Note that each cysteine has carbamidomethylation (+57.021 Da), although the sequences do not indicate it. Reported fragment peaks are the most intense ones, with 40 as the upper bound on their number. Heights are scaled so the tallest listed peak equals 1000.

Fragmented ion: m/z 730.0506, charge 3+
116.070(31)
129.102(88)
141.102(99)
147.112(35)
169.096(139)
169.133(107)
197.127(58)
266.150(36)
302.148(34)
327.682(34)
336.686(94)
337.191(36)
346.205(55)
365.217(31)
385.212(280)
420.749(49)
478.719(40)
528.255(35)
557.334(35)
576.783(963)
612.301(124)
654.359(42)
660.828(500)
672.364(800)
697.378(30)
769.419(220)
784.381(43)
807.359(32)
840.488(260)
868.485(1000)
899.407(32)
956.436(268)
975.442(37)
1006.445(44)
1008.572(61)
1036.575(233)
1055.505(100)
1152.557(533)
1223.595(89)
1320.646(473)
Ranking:
1) TRSVIDPVPAPVGDSHVDGAAK - high, 99%
Calculated mass: 2187.1284 Da
Mass error: +0.7 ppm
Intensity explained: 95%
Protein: Serine/threonine-protein kinase PAK 2 (PAK2, Q13177)
Position in protein: 195-216
Measured neutral mass: 2187.130 Da
Marked peaks:
868.49 b8
576.78 y12++
672.36 b6
1152.56 y12
660.83 y14++
1320.65 y14
385.21 b7++
956.44 y10
840.49 a8
1036.58 b10
769.42 b7
169.10 int. PA
612.30 y13++
169.13 int. PV-CO
1055.51 y11
141.10 int. PA-CO
336.69 b6++
1223.60 y13
129.10 y1-H2O
1008.57 a10
197.13 int. PV
346.21 y4
654.36 b6-H2O
478.72 y10++
266.15 int. PAP
147.11 y1
528.26 y11++
557.33 b5
327.68 b6-H2O++
365.22 int. PVPA

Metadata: The specimen is from Homo sapiens. Note that fragmentation was by HCD.